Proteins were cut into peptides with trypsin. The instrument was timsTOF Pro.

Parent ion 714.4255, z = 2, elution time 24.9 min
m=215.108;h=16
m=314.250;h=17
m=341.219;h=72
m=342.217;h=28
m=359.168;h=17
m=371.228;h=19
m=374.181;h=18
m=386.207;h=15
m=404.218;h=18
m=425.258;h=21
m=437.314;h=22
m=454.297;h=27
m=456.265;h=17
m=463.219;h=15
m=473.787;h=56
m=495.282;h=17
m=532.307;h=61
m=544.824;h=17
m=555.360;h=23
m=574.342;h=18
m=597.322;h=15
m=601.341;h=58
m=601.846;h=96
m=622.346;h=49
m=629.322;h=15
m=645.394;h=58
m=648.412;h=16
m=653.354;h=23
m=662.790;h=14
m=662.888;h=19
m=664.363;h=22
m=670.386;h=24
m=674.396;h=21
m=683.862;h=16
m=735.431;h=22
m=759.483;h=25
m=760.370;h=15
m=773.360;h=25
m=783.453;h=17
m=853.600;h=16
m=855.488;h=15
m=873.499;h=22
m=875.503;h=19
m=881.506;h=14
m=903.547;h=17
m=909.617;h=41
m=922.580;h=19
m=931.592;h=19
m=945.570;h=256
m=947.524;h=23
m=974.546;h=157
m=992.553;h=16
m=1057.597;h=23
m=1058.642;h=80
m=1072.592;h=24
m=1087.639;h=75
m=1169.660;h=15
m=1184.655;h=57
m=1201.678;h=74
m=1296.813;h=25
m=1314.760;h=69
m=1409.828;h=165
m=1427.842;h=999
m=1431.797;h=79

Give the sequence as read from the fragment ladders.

For precursor m/z 714.4255 and charge 2+: neutral mass 1426.836 Da.

y ions read from the C-terminal end; the starting point is water plus a proton (19.018):
y? 404.218: +385.200 = residues left unassigned
y? 532.307: +128.089 = K
y? 645.394: +113.087 = L/I
y? 873.499: +228.105 = a gap that fits D + L/I, or E + V, or M + P, or N + N (order open)
y? 974.546: +101.047 = T
y? 1087.639: +113.093 = L/I
y? 1201.678: +114.039 = N
y? 1314.760: +113.082 = L/I
MH+ - last y ion: 113.08 = L/I

b fragments, read from the N-terminus, starting with one proton (1.007):
b? 341.219: +340.212 = residues left unassigned
b? 454.297: +113.078 = L/I
b? 555.360: +101.063 = T
b? 670.386: +115.026 = D
b? 783.453: +113.067 = L/I

Putting the steps together: LLNLTDLLK[gap 385.200]. This is not a full sequence. Mass does not tell L from I, so L stands for either.

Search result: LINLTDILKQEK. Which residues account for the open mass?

385.200: QEK, 385.196 by calculation
Calculated mass 1426.840 Da; observed 1426.836 Da.

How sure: confident, 99%
Matched peaks:
* 404.218 = y3
* 532.307 = y4
* 645.394 = y5
* 873.499 = y7
* 974.546 = y8
* 1087.639 = y9
* 1201.678 = y10
* 601.341 = y10^2+
* 1314.760 = y11
* 341.219 = b3
* 454.297 = b4
* 555.360 = b5
* 670.386 = b6
* 783.453 = b7
* 386.207 = y3-H2O
* 371.228 = y6-NH3^2+
* 855.488 = y7-H2O
* 1184.655 = y10-NH3
* 653.354 = b6-NH3
* 1427.842 = parent